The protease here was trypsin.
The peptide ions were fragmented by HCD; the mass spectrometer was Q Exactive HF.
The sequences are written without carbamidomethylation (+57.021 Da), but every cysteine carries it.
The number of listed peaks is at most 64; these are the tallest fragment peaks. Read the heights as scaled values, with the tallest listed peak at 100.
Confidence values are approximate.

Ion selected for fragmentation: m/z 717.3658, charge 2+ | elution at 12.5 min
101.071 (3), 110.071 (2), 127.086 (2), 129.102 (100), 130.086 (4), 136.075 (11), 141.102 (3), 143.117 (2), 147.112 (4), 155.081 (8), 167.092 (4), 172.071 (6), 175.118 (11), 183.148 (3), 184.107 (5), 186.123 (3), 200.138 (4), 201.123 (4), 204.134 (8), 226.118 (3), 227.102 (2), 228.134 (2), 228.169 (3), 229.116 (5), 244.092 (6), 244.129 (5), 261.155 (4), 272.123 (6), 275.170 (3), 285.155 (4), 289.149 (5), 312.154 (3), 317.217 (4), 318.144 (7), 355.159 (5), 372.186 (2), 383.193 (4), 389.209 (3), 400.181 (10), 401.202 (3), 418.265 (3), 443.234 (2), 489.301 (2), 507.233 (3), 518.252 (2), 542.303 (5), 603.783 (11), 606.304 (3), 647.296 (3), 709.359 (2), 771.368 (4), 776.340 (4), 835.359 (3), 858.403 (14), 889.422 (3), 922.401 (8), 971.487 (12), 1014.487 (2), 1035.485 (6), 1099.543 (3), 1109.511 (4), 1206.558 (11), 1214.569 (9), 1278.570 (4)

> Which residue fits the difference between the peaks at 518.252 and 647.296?
Difference 129.044, in line with glutamate (E) (residue mass 129.043).

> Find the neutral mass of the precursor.
Subtract 1.00728 from the m/z and multiply the result by 2: 1432.717 Da.

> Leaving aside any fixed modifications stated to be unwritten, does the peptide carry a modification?
The answer is no.

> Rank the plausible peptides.
KVPGYLEEEGANK, very high

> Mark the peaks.
147.112: y1+, 261.155: y2+, 389.209: y4+, 518.252: y5+, 647.296: y6+, 776.340: y7+, 889.422: y8+, 1109.511: y10+, 1206.558: y11+, 603.783: y11++, 228.169: b2+, 129.102: y1-H2O+, 130.086: y1-NH3+, 244.129: y2-NH3+, 372.186: y4-NH3+, 136.075: imm. Y

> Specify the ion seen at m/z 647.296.
The m/z 647.296 peak is y6+, meaning the last 6 residues (EEGANK), charge 1+.

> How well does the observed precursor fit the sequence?
Calculated m/z 717.3672 implies an error of -1.9 ppm.